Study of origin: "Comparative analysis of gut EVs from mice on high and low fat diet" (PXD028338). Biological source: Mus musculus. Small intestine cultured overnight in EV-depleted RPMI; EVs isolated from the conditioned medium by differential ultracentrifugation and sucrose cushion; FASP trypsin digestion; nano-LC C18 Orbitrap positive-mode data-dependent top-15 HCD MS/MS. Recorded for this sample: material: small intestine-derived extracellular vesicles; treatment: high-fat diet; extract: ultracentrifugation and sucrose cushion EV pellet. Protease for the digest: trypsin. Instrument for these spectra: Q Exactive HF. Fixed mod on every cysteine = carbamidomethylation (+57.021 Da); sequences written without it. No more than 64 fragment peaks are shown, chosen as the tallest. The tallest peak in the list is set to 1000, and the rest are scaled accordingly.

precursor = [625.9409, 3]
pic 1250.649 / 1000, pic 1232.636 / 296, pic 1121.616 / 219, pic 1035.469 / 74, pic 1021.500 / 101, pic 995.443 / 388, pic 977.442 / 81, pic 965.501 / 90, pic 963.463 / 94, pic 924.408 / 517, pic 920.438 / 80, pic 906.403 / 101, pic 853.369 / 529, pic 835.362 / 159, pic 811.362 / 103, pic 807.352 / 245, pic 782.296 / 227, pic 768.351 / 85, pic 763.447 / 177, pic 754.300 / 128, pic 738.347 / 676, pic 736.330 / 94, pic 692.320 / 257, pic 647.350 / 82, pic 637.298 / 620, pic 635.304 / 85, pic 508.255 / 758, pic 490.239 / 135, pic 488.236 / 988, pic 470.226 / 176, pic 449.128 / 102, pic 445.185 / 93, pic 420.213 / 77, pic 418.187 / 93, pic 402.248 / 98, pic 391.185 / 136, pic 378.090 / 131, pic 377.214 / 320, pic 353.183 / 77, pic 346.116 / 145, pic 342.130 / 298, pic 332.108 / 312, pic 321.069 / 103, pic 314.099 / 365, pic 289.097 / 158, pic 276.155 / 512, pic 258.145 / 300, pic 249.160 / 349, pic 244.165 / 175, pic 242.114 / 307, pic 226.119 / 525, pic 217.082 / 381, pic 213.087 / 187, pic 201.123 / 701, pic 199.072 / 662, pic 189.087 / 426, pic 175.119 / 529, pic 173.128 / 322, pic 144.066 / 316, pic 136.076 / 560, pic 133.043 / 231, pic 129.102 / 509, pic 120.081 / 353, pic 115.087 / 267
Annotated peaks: 175.119 y1 +R, 377.214 y3 +TT, 508.255 y4 +M, 637.298 y5 +E, 738.347 y6 +T, 853.369 y7 +D, 924.408 y8 +A, 995.443 y9 +A, 782.296 b7, 490.239 y4-18, 835.362 y7-18, 418.187 y7-18^2+, 906.403 y8-18, 977.442 y9-18, 249.160 a2, 754.300 a7, 289.097 CGA internal, 346.116 CGAG internal, 378.090 CCG internal, 449.128 CCGA internal, 133.043 immonium C(cam), 136.076 immonium Y
Ranked matches:
1. IYCCGAGVAADTEMTTR (0.99)
Formula: C75H122N22O28S3
Calculated mass: 1874.7961 Da
Mass error: +2.5 ppm
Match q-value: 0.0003
Protein: Proteasome subunit beta type-10 (Psmb10, O35955)
Residues: 80-96
Order not fixed by the main ion series: I1-G7